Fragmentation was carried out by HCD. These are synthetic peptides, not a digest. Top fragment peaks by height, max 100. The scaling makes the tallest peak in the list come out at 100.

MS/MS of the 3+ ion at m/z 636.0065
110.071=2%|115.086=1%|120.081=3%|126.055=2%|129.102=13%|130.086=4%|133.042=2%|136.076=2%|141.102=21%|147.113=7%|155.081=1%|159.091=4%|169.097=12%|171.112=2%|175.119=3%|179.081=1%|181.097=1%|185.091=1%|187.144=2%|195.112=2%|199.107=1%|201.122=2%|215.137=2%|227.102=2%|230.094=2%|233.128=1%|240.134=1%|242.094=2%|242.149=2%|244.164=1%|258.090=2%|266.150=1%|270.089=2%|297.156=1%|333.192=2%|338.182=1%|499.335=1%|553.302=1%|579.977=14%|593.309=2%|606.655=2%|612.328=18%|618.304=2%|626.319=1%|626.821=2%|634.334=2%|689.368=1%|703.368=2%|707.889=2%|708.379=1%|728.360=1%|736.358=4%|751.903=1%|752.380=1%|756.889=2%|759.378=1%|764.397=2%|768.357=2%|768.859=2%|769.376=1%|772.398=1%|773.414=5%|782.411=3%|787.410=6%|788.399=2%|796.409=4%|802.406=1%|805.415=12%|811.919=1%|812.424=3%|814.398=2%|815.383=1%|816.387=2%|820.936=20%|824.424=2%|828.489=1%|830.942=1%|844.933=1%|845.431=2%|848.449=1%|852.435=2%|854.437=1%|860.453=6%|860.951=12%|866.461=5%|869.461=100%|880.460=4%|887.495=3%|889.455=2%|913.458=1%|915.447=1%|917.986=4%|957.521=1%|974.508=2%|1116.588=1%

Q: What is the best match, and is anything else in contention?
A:
1. APPPERAAAASPRPGFWK [0.99]

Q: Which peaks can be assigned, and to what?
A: imm(F) at 120.081, y1-H2O at 129.102, y1-NH3 at 130.086, a2 at 141.102, y1 at 147.113, internal PG at 155.081, imm(W) at 159.091, b2 at 169.097, internal SP at 185.091, internal PP at 195.112, internal PE-CO at 199.107, internal PE at 227.102, b3 at 266.150, y2 at 333.192, y16+++ at 579.977, y17+++ at 612.328, y5 at 634.334, y13++ at 707.889, y6-NH3 at 773.414, b16++ at 787.410, y15-NH3++ at 812.424, y15++ at 820.936, y16-H2O++ at 860.453, y16-NH3++ at 860.951, y16++ at 869.461, b17++ at 880.460, y7 at 887.495, y17++ at 917.986, b12 at 1116.588